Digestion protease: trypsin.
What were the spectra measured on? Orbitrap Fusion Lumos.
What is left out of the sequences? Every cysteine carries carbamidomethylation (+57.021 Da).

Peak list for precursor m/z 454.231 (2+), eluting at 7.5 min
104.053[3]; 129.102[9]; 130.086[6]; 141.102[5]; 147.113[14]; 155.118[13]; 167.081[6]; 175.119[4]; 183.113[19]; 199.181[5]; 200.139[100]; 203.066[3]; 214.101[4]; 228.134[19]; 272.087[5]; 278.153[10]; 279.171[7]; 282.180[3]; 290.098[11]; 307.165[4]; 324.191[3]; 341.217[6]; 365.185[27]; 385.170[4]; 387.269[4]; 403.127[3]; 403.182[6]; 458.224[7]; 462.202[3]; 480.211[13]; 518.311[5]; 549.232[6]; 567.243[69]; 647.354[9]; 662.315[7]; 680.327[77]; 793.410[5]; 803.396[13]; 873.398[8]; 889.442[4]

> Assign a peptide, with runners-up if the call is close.
NLISDSMK
Chance of being right: 99%

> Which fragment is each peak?
104.05: Imm-M, 129.10: y1-H2O, 130.09: y1-NH3, 147.11: y1, 200.14: a2, 203.07: internal SD, 228.13: b2, 272.09: internal SDS-H2O, 278.15: y2, 290.10: internal SDS, 324.19: b3-NH3, 341.22: b3, 365.19: y3, 403.18: internal ISDS, 462.20: y4-H2O, 480.21: y4, 549.23: y5-H2O, 567.24: y5, 662.32: y6-H2O, 680.33: y6, 793.41: y7